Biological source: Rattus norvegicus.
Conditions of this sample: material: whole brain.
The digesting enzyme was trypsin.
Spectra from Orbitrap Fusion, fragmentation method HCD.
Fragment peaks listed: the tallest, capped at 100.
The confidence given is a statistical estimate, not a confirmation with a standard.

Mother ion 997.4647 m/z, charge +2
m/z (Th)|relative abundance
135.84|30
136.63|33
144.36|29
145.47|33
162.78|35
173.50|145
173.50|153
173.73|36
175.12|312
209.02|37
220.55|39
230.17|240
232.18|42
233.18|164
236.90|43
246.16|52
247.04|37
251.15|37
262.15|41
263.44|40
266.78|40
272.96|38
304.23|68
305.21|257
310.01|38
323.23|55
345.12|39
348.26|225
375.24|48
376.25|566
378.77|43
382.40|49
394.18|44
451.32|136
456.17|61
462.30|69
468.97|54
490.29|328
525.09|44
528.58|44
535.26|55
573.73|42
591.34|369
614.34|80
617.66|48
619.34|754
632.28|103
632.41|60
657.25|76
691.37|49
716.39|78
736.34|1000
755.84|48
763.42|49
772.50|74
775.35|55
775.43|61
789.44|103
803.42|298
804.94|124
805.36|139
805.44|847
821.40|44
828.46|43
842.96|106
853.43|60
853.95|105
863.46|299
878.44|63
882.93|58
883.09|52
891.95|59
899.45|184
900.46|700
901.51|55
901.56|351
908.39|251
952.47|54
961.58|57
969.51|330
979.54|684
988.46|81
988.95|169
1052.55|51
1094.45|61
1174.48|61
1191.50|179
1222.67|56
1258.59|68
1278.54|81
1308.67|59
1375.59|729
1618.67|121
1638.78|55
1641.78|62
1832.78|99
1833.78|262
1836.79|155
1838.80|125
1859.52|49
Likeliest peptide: [TMTpro]-ANEPSPGEGDSNC[Carbamidomethyl]VTR, almost certain
Theoretical neutral mass: 1992.9132 Da; Error: +0.8 ppm; Share of listed intensity explained: 44%; Backbone bonds with an ion: 11 of 15; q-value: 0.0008; Organism: Rattus norvegicus
Marked peaks:
175.12	y1
375.24	y3
535.26	y4
736.34	y6
908.39	y8
1094.45	y10
1191.50	y11
1278.54	y12
1375.59	y13
1618.67	y15
376.25	b1
490.29	b2
619.34	b3
716.39	b4
803.42	b5
1258.59	b10
632.28	y5-NH3
1174.48	y11-NH3
348.26	a1
462.30	a2
591.34	a3
775.43	a5
988.46	precursor-H2O++
988.95	precursor-NH3++
456.17	PGEGD internal
305.21	whole tag